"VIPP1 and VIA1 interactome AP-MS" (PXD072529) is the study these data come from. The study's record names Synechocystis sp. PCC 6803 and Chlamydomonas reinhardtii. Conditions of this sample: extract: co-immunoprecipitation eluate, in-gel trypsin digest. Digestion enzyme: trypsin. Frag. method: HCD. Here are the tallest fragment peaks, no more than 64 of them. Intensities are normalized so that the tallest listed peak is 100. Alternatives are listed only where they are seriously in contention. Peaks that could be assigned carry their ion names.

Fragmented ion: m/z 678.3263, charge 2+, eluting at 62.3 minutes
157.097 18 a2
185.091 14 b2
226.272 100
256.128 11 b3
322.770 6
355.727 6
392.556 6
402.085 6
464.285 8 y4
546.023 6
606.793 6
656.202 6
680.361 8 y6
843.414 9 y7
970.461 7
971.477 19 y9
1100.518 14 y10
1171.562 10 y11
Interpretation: SPAEGAYSEGFIK
Probability correct: 99%
Modified residues: none
Formula: C61H90N14O21
Calculated mass: 1354.6405 Da
Intensity explained: 43%
Backbone bonds with an ion: 6 of 12
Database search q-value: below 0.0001
Neutral mass: 1354.638 Da